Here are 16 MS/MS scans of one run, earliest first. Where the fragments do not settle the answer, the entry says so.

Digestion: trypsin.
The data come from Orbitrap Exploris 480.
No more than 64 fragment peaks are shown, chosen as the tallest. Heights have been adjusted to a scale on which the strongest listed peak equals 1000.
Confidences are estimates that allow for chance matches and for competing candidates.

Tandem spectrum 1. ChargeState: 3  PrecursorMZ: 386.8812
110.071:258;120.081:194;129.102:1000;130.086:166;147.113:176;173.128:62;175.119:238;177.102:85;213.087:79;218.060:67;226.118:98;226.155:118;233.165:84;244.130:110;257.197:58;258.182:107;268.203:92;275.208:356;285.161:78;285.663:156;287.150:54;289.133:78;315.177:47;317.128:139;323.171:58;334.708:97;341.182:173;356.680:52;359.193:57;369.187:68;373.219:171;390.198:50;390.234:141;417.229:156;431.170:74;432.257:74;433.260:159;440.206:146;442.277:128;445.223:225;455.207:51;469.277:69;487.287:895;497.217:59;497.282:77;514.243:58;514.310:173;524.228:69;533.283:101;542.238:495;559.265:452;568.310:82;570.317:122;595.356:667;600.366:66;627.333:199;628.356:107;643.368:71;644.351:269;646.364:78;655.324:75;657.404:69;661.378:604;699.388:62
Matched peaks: y1-H2O at 129.102, y1-NH3 at 130.086, y1 at 147.113, y2-H2O at 257.197, y2-NH3 at 258.182, y2 at 275.208, b2 at 289.133, internal-C[+57.0215]GV at 317.128, internal-PDK at 341.182, y3 at 390.234, a4 at 417.229, internal-C[+57.0215]GVN at 431.170, b4 at 445.223, y4-H2O at 469.277, y4 at 487.287, b5-NH3 at 542.238, b5 at 559.265, y5 at 600.366, b6-NH3 at 655.324
Likeliest peptide: KC[+57.0215]GVNLPDKK (0.99)
Mods: carbamidomethylation on C2; Calculated mass: 1157.6227 Da; Mass error: -0.8 ppm; Share of listed intensity explained: 46%; Observed mass: 1157.622 Da; Residues the ladder does not order: K1-C2, G3-V4

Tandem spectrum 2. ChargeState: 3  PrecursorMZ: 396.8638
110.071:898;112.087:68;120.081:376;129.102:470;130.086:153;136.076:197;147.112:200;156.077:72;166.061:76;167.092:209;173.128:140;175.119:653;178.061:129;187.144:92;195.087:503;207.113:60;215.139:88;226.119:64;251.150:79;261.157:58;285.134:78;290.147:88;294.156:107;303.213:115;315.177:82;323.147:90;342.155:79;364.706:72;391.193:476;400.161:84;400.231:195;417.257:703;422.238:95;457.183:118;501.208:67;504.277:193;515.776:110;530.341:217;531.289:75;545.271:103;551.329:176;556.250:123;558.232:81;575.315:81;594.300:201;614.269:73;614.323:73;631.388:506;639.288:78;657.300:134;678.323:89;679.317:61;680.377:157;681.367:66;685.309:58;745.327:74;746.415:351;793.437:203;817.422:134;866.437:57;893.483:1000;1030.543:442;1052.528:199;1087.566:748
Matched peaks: imm H at 110.071, imm R-NH3 at 112.087, imm Y at 136.076, y1 at 175.119, y2 at 290.147, b3 at 323.147, y3 at 391.193, y4 at 504.277, y5 at 575.315, b5 at 614.269, b6 at 685.309, y7 at 866.437
Likeliest peptide: NAHYQALTDR (0.99)
Mods: none; Calculated mass: 1187.5683 Da; Mass error: +1.0 ppm; Share of listed intensity explained: 23%; Observed mass: 1187.570 Da; Residues the ladder does not order: N1-H3, Y4-Q5

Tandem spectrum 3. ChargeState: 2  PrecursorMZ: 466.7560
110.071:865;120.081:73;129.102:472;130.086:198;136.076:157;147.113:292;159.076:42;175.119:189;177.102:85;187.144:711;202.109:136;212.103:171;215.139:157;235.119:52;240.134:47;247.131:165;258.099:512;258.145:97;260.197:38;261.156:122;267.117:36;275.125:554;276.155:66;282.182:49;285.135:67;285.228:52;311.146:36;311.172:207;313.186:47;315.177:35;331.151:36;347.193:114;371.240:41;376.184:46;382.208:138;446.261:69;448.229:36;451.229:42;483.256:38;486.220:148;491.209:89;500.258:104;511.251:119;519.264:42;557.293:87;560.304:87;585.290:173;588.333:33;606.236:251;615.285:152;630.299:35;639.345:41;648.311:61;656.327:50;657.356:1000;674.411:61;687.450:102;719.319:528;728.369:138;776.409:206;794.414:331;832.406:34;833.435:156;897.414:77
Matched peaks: a2 at 129.102, y1-NH3 at 130.086, y1 at 147.113, y2 at 260.197, y5 at 588.333, y7 at 776.409, y8 at 833.435
Likeliest peptide: VGSTVDNLK (0.85) or none of these (0.15)
Mods: none; Calculated mass: 931.4975 Da; Mass error: -0.0 ppm; Share of listed intensity explained: 13%; Observed mass: 931.497 Da; Residues the ladder does not order: S3-T4, V5-N7

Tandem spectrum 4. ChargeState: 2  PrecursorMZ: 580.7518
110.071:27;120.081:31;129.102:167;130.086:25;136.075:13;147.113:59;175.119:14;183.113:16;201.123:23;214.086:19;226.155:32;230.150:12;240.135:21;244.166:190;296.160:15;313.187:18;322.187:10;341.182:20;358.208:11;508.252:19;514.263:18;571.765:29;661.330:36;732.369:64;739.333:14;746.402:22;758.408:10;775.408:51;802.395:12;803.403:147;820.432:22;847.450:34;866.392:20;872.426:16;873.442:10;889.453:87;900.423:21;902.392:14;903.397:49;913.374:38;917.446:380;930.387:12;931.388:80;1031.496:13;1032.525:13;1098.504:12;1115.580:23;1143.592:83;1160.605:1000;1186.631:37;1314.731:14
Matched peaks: imm F at 120.081, y1-H2O at 129.102, y1-NH3 at 130.086, y1 at 147.113, y7-CH4SO at 802.395, y7 at 866.392
Likeliest peptide: FM[+15.9949]EM[+15.9949]NESLK (0.90)
Mods: oxidation on M2 and oxidation on M4; Calculated mass: 1159.4889 Da; Mass error: +0.1 ppm; Share of listed intensity explained: 10%; Observed mass: 1159.489 Da; Residues the ladder does not order: F1-M2, E3-L8

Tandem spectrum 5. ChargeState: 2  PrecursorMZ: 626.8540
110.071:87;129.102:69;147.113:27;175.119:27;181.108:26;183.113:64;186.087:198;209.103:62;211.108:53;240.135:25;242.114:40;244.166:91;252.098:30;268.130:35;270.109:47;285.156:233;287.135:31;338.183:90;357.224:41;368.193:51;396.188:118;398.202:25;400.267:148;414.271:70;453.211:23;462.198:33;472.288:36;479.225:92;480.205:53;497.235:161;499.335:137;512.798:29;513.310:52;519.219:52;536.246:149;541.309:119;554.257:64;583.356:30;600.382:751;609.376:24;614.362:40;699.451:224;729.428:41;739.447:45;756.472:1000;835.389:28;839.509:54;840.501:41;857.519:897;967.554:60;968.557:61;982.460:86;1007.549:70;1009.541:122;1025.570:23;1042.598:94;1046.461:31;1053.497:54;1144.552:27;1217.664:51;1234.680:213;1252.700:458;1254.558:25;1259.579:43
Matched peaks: y1-H2O at 129.102, y1 at 147.113, a2 at 183.113, internal-GQ at 186.087, b2 at 211.108, a3 at 240.135, y2 at 244.166, b3 at 268.130, internal-VGQ at 285.156, internal-GQT at 287.135, internal-TVR at 357.224, a4 at 368.193, b4 at 396.188, y3 at 400.267, b5-H2O at 479.225, b5-NH3 at 480.205, b5 at 497.235, y4 at 499.335, y10-H2O++ at 512.798, b6-H2O at 536.246, b6 at 554.257, y5-NH3 at 583.356, y5 at 600.382, y6 at 699.451, y7-NH3 at 739.447, y7 at 756.472, y8-H2O at 839.509, y8-NH3 at 840.501, y8 at 857.519, y9-NH3 at 968.557, b10 at 1009.541, y10-NH3 at 1025.570, y10 at 1042.598, p at 1252.700
Likeliest peptide: [-17.0265]-QVGQTGVTVRPK (0.99)
Mods: cyclisation to pyroglutamate on the N-terminus; Calculated mass: 1251.6935 Da; Mass error: -0.1 ppm; Share of listed intensity explained: 78%; Observed mass: 1251.693 Da; Residues the ladder does not order: Q1-V2

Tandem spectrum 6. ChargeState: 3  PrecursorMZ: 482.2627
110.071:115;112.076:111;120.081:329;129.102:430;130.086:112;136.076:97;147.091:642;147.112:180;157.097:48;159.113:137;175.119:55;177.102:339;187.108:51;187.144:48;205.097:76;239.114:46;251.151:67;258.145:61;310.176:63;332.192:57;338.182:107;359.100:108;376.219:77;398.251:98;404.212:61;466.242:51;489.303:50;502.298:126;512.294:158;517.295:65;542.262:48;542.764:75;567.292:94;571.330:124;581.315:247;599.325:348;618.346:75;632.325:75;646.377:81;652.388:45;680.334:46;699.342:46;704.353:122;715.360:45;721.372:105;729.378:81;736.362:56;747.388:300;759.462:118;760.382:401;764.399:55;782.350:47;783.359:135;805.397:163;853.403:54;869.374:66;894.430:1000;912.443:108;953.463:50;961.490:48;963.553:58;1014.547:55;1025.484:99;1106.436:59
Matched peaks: y1-H2O at 129.102, y1-NH3 at 130.086, y1 at 147.112, y2-NH3 at 258.145, y3 at 376.219, b4 at 398.251, y4 at 489.303, b5 at 512.294, a6 at 571.330, b6-H2O at 581.315, b6 at 599.325, y5 at 618.346, y6-H2O at 729.378, y6 at 747.388
Likeliest peptide: RAGINSVEELTQK (0.99)
Mods: none; Calculated mass: 1443.7682 Da; Mass error: -1.3 ppm; Share of listed intensity explained: 28%; Observed mass: 1443.766 Da; Residues the ladder does not order: R1-I4, T11-Q12

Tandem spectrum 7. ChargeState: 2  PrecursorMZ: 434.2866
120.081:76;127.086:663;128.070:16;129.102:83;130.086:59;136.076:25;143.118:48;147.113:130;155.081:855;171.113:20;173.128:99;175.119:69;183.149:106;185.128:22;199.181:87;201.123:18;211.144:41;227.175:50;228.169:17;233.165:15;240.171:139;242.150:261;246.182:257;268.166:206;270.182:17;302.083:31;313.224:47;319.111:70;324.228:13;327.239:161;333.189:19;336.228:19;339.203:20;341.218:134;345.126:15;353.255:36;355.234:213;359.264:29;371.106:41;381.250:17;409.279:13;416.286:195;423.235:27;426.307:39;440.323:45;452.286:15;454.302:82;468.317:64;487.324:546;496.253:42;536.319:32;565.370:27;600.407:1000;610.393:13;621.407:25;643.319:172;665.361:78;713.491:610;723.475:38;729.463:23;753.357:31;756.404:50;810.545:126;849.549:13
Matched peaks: a2 at 127.086, y1-H2O at 129.102, y1-NH3 at 130.086, internal-GI-CO at 143.118, y1 at 147.113, b2 at 155.081, internal-GI at 171.113, internal-PI-CO at 183.149, internal-IA at 185.128, internal-II-CO at 199.181, internal-PI at 211.144, internal-II at 227.175, y2-H2O at 228.169, a3 at 240.171, internal-IAG at 242.150, y2 at 246.182, b3 at 268.166, internal-GIV at 270.182, internal-PII at 324.228, internal-AGIV at 341.218, a4 at 353.255, internal-IIAG at 355.234, y3 at 359.264, b4 at 381.250, y4 at 416.286, b5 at 452.286, y5 at 487.324, internal-PIIAGI at 565.370, y6 at 600.407, y7 at 713.491, y8 at 810.545
Likeliest peptide: GPIIAGIVK (0.99)
Mods: none; Calculated mass: 866.5589 Da; Mass error: -0.3 ppm; Share of listed intensity explained: 80%; Observed mass: 866.559 Da; Residues the ladder does not order: none

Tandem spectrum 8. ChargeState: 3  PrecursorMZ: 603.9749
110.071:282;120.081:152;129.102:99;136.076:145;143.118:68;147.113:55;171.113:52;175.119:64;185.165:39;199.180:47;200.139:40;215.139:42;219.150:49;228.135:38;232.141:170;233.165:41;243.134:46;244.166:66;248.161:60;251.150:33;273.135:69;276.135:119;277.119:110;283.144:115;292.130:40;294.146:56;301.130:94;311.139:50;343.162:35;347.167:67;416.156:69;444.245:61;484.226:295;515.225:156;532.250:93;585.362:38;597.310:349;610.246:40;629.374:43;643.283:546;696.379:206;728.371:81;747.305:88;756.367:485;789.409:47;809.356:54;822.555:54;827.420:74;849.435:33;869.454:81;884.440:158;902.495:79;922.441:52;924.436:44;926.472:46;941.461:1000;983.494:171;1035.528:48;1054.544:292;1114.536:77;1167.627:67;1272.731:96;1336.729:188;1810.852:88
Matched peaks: imm H at 110.071, imm Y at 136.076, internal-IG-CO at 143.118, internal-IG at 171.113, y1 at 175.119, internal-VQ-CO at 200.139, internal-VQ at 228.135, y2 at 232.141, a2 at 273.135, b2 at 301.130, internal-DVQ at 343.162, y3 at 347.167, b3 at 416.156, y4 at 484.226, b4 at 515.225, y5 at 597.310, b5 at 643.283, y6 at 696.379, a6 at 728.371, b6 at 756.367, y7 at 827.420, b7 at 869.454, y8 at 884.440, y9-NH3 at 924.436, b8 at 926.472, y9 at 941.461, b9 at 983.494, y10 at 1054.544, b10 at 1114.536, y11 at 1167.627
Likeliest peptide: HYDVQLIGGMVLHDGR (0.99)
Mods: none; Calculated mass: 1808.8992 Da; Mass error: +2.0 ppm; Share of listed intensity explained: 70%; Observed mass: 1808.903 Da; Residues the ladder does not order: H1-Y2
Probably co-isolated: HIEDDHYIDDLLSAR/3 at m/z 604.62, with b2 at 251.150, b5 at 610.246, b6 at 747.305, y7 at 789.409, y8 at 902.495

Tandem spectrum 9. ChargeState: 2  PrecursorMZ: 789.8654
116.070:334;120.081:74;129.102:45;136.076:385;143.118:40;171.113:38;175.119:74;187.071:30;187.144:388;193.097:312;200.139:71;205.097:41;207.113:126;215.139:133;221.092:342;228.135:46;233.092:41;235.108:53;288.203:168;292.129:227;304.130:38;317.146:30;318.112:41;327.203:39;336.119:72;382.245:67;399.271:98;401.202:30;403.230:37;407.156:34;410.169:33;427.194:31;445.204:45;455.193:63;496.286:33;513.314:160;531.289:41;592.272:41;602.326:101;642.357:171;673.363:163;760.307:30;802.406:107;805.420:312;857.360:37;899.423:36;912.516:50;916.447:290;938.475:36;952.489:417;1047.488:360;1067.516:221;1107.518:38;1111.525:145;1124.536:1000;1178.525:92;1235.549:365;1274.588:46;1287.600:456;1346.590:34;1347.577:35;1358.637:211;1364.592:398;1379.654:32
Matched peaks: y1 at 175.119, a2 at 187.144, b2 at 215.139, y2 at 288.203, internal-EGM at 318.112, b4 at 401.202, y3 at 403.230, y4 at 531.289, y5 at 602.326, y6 at 673.363, b7-NH3 at 760.307, y7 at 802.406, y8-NH3 at 899.423, y8 at 916.447, y9 at 1047.488, y10 at 1178.525, y11 at 1235.549, y12-H2O at 1346.590, y12-NH3 at 1347.577, y12 at 1364.592
Likeliest peptide: TIEGMMNEAAQDLR (0.99)
Mods: none; Calculated mass: 1577.7178 Da; Mass error: -1.0 ppm; Share of listed intensity explained: 32%; Observed mass: 1577.716 Da; Residues the ladder does not order: T1-I2

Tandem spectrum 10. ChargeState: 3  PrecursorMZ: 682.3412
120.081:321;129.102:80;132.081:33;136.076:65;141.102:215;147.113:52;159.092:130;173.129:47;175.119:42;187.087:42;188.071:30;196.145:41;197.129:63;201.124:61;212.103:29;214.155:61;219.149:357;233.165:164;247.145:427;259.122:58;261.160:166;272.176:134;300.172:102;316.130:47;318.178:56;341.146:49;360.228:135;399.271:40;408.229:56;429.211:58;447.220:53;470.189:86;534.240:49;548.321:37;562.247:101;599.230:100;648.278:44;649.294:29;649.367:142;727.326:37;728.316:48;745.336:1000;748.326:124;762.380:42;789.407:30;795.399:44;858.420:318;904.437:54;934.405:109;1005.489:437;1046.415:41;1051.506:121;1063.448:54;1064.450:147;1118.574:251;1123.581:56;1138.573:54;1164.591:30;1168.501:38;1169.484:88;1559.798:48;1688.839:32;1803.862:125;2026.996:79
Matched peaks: imm Y at 136.076, imm W at 159.092, y1 at 175.119, a2 at 214.155, y4 at 548.321, y5 at 649.367, b9-H2O at 1168.501, b9-NH3 at 1169.484, y12 at 1559.798, y13 at 1688.839, y14 at 1803.862
Likeliest peptide: QLDEWREDNPLTYLPR (0.90)
Mods: none; Calculated mass: 2044.0014 Da; Mass error: +0.2 ppm; Share of listed intensity explained: 11%; Observed mass: 2044.002 Da; Residues the ladder does not order: Q1-L2, W5-L11, Y13-P15
Probably co-isolated: IWEWWDENGK/2 at m/z 681.81, with y1 at 147.113, b2 at 300.172, y3 at 318.178, b3 at 429.211, y4 at 447.220, y5 at 562.247, y6 at 748.326, y7 at 934.405, y8 at 1063.448

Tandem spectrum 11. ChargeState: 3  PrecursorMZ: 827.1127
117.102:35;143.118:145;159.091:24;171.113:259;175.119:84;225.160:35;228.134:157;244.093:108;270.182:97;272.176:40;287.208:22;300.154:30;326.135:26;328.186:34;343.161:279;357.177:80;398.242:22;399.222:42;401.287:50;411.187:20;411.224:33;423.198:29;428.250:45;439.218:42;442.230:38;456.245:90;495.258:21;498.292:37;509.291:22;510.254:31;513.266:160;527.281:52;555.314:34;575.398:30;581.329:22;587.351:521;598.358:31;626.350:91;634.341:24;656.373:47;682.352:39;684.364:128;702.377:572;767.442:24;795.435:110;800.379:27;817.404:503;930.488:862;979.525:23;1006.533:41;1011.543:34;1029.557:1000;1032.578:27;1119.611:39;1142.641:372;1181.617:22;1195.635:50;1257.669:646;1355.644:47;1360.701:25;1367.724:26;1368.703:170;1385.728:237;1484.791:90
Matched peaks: b9-NH3++ at 495.258, y6 at 634.341, b6 at 682.352, a7 at 767.442, b7 at 795.435, b9 at 1006.533, b10 at 1119.611, y14 at 1360.701
Likeliest peptide: ERPDALLPNLGGQSGLNLSSELAK (0.60) or none of these (0.40)
Observed mass: 2478.316 Da
Probably co-isolated: AVVQDIVLDNGELLR/2 at m/z 827.46, with b2 at 171.113, y1 at 175.119, b3 at 270.182, b4 at 398.242, y3 at 401.287, b5 at 513.266, y5 at 587.351, b6 at 626.350

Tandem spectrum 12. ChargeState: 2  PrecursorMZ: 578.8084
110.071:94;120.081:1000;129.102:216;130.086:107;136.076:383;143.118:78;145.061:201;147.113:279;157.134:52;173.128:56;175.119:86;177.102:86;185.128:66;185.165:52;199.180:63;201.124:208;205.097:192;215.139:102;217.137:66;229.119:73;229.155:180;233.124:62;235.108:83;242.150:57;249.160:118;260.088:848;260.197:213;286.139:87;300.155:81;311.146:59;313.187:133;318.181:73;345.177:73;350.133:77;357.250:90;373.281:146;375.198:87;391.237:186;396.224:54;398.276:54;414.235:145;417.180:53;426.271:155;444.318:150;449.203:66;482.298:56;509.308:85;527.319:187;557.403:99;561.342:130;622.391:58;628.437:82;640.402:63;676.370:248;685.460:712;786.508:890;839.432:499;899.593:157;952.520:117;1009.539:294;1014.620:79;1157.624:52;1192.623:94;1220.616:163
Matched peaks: imm F at 120.081, y1-H2O at 129.102, y1-NH3 at 130.086, imm Y at 136.076, y1 at 147.113, a2 at 177.102, b2 at 205.097, y2 at 260.197, internal-DAV at 286.139, b3 at 318.181, internal-YDA at 350.133, y3 at 391.237, internal-DAVM at 417.180, internal-GLYD at 449.203, y5 at 561.342, y6 at 676.370, y7 at 839.432, y8 at 952.520, y9 at 1009.539
Likeliest peptide: FGLYDAVMLK (0.99)
Mods: none; Calculated mass: 1155.5998 Da; Mass error: +2.1 ppm; Share of listed intensity explained: 40%; Observed mass: 1155.602 Da; Residues the ladder does not order: A6-V7

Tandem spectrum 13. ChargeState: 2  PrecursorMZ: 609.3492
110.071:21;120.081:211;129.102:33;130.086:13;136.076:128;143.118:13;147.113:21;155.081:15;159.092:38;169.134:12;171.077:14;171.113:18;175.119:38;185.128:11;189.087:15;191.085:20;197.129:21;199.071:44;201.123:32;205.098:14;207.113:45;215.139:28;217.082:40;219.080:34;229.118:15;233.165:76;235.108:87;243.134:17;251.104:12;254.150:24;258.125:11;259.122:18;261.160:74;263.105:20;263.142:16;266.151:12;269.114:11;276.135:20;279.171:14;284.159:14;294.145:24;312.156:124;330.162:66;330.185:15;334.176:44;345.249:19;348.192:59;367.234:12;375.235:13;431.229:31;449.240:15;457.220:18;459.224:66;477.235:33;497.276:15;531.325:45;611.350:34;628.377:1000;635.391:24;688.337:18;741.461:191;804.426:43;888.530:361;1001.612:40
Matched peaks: imm F at 120.081, internal-PG at 155.081, y1 at 175.119, a2 at 189.087, b2-H2O at 199.071, internal-SI at 201.123, b2 at 217.082, internal-IF-CO at 233.165, internal-PGV at 254.150, internal-IF at 261.160, b3-H2O at 312.156, b3 at 330.162, internal-SIF at 348.192, internal-LPGV at 367.234, y3 at 375.235, a4 at 449.240, b4-H2O at 459.224, b4 at 477.235, y5 at 531.325, y6-NH3 at 611.350, y6 at 628.377, y7 at 741.461, y8 at 888.530, y9 at 1001.612
Likeliest peptide: ESIFLPGVLSR (0.99)
Mods: none; Calculated mass: 1216.6816 Da; Mass error: +1.9 ppm; Share of listed intensity explained: 72%; Observed mass: 1216.684 Da; Residues the ladder does not order: E1-S2, G7-V8, L9-S10

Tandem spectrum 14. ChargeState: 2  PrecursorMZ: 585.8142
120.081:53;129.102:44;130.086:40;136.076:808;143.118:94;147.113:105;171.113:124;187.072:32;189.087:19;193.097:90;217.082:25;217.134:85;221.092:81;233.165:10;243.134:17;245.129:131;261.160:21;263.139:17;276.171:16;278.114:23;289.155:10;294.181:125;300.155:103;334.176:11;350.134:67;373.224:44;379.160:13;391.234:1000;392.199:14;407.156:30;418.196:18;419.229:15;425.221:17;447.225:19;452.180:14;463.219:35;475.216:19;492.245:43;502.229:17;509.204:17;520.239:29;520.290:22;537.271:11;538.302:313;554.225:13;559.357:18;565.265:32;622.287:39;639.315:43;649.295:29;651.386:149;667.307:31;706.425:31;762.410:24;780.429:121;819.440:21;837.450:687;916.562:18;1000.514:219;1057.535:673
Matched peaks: imm F at 120.081, y1-H2O at 129.102, y1-NH3 at 130.086, imm Y at 136.076, a2 at 143.118, y1 at 147.113, b2 at 171.113, internal-GE at 187.072, internal-GY-CO at 193.097, internal-FP-CO at 217.134, internal-GY at 221.092, internal-LF-CO at 233.165, internal-EL at 243.134, internal-FP at 245.129, internal-LF at 261.160, y2-H2O at 276.171, internal-GYG at 278.114, y2 at 294.181, internal-GEL at 300.155, b3 at 334.176, internal-YGE at 350.134, y3-H2O at 373.224, y3 at 391.234, internal-FPF at 392.199, internal-GYGE at 407.156, y7++ at 419.229, internal-GELF at 447.225, internal-YGEL at 463.219, y8-NH3++ at 492.245, b5-H2O at 502.229, b5 at 520.239, y4-H2O at 520.290, y4 at 538.302, y5 at 651.386, y6 at 780.429, y7-H2O at 819.440, y7 at 837.450, y8 at 1000.514, y9 at 1057.535
Likeliest peptide: LGYGELFPFK (0.99)
Mods: none; Calculated mass: 1169.6121 Da; Mass error: +1.5 ppm; Share of listed intensity explained: 92%; Observed mass: 1169.614 Da; Residues the ladder does not order: none

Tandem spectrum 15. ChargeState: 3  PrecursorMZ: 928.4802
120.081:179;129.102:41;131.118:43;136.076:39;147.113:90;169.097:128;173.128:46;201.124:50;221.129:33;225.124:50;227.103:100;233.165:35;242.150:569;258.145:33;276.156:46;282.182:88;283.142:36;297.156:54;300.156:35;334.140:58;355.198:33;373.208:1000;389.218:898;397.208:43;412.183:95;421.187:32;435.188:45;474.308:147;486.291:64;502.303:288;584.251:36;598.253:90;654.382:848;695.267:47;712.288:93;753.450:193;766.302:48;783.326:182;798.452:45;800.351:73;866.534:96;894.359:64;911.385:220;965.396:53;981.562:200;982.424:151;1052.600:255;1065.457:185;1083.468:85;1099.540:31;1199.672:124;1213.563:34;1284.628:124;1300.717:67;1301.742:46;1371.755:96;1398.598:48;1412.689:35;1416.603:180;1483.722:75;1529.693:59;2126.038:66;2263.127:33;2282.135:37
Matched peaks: imm F at 120.081, y1-H2O at 129.102, y1 at 147.113, internal-PA at 169.097, b2-NH3 at 225.124, internal-PE at 227.103, b2 at 242.150, y2-H2O at 258.145, y2 at 276.156, internal-IPA at 282.182, internal-PAQ at 297.156, internal-ADL at 300.156, internal-FAD at 334.140, y3-H2O at 355.198, y3 at 373.208, b3 at 389.218, internal-PAQD at 412.183, internal-TFAD at 435.188, a4 at 474.308, y4 at 486.291, b4 at 502.303, y6 at 654.382, y7 at 753.450, b7 at 798.452, y8 at 866.534, y9 at 981.562, y10 at 1052.600, b10 at 1099.540, y11 at 1199.672, b12 at 1284.628, y12 at 1300.717, y13 at 1371.755, b13 at 1412.689, b14 at 1483.722, y22 at 2282.135
Likeliest peptide: IQFIPAQDGENAQATFADLVPAIPEK (0.99)
Mods: none; Calculated mass: 2782.4178 Da; Mass error: +0.4 ppm; Share of listed intensity explained: 74%; Observed mass: 2782.419 Da; Residues the ladder does not order: I1-Q2, P5-Q7, D8-E10, N11-A12, P21-A22

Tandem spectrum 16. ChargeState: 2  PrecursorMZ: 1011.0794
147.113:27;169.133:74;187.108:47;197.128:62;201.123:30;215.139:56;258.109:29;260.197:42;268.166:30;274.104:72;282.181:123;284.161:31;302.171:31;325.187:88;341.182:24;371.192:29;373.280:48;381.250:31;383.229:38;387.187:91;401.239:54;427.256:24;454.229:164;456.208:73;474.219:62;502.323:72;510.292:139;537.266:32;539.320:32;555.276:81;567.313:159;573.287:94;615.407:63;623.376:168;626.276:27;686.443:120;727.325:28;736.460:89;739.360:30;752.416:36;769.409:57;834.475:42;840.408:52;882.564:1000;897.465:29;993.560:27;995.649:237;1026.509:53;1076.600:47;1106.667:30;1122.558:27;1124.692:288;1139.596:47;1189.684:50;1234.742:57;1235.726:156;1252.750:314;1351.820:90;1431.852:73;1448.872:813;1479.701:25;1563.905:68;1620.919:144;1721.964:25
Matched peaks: y1 at 147.113, internal-PV-CO at 169.133, b2 at 187.108, internal-PV at 197.128, internal-SL at 201.123, internal-LT at 215.139, internal-QE at 258.109, y2 at 260.197, internal-PVA at 268.166, internal-TGD at 274.104, b3-H2O at 282.181, internal-SLT-H2O at 284.161, internal-SLT at 302.171, internal-PVQ at 325.187, internal-QEI at 371.192, y3 at 373.280, internal-IPVA at 381.250, b4-H2O at 383.229, internal-LTGD at 387.187, b4 at 401.239, internal-ALEI at 427.256, internal-PVQE at 454.229, y4 at 502.323, internal-PVALE at 510.292, b6-H2O at 555.276, internal-PVQEI at 567.313, b6 at 573.287, y5 at 615.407, internal-PVALEI at 623.376, y6 at 686.443, b8 at 769.409, y8 at 882.564, b9 at 897.465, y9 at 995.649, b10 at 1026.509, b11-NH3 at 1122.558, y10 at 1124.692, b11 at 1139.596, y11-H2O at 1234.742, y11-NH3 at 1235.726, y11 at 1252.750, y12 at 1351.820, y13-NH3 at 1431.852, y13 at 1448.872, y14 at 1563.905, y15 at 1620.919, y16 at 1721.964
Likeliest peptide: VSLTGDPVQEIPVALEILK (0.99)
Mods: none; Calculated mass: 2020.1456 Da; Mass error: -0.7 ppm; Share of listed intensity explained: 89%; Observed mass: 2020.144 Da; Residues the ladder does not order: V1-S2, P12-V13